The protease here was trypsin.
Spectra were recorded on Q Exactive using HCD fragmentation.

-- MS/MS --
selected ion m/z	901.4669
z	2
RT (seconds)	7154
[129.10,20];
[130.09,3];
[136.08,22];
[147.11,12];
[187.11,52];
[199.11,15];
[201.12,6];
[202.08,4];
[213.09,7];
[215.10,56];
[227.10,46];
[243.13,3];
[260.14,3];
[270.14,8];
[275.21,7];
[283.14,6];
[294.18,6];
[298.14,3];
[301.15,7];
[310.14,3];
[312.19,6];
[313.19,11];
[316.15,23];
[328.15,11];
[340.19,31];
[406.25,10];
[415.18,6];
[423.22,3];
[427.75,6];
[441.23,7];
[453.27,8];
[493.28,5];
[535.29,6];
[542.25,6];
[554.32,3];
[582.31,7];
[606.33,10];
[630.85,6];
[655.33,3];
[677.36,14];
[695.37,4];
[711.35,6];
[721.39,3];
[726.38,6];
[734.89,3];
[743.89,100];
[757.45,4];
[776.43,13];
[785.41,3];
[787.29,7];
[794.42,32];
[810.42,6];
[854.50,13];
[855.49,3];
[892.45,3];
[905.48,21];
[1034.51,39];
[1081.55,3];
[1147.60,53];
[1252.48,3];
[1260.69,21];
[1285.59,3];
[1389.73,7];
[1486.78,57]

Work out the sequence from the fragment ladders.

The precursor at m/z 901.4669 with charge 2+ has a neutral mass of 1800.919 Da.

y series, read from the C-terminus, beginning at water plus a proton (19.018):
y1 147.11: +128.09 = K
y2 275.21: +128.10 = K
y3 406.25: +131.04 = M
y4 535.29: +129.04 = E
y5 606.33: +71.04 = A
y6 677.36: +71.03 = A
y7 776.43: +99.07 = V
y8 905.48: +129.05 = E
y9 1034.51: +129.03 = E
y10 1147.60: +113.09 = L/I
y11 1260.69: +113.09 = L/I
y12 1389.73: +129.04 = E
y13 1486.78: +97.05 = P
The whole peptide (MH+) lies 315.15 above the last y ion, matching an unassigned stretch

b series, read from the N-terminus, starting from a proton (1.007):
b2 215.10: +214.09 = possibly D + V
b3 316.15: +101.05 = T
b5 542.25: +226.10 = possibly E + P
b6 655.33: +113.08 = L/I

These singly charged ions give only part of the sequence: [gap 214.09]TPELLEEVAAEMKK. Mass does not tell L from I, so L stands for either.

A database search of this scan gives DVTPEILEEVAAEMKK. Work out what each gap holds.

The gap of 214.09 is DV, calculated 214.095.
Its calculated mass is 1800.918 Da, and the precursor gives 1800.919.

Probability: 0.99
Marked peaks: 147.11 = y1+, 275.21 = y2+, 406.25 = y3+, 535.29 = y4+, 606.33 = y5+, 677.36 = y6+, 776.43 = y7+, 905.48 = y8+, 1034.51 = y9+, 1147.60 = y10+, 1260.69 = y11+, 630.85 = y11++, 1389.73 = y12+, 695.37 = y12++, 1486.78 = y13+, 743.89 = y13++, 794.42 = y14++, 215.10 = b2+, 316.15 = b3+, 542.25 = b5+, 655.33 = b6+, 129.10 = y1-H2O+, 130.09 = y1-NH3+, 734.89 = y13-H2O++, 785.41 = y14-H2O++, 298.14 = b3-H2O+, 187.11 = a2+, 199.11 = int. TP, 201.12 = int. VT, 227.10 = int. PE, 243.13 = int. EI, 260.14 = int. MK, 310.14 = int. TPE-H2O, 328.15 = int. TPE, 340.19 = int. PEI, 441.23 = int. TPEI, 453.27 = int. PEIL, 582.31 = int. PEILE, 711.35 = int. PEILEE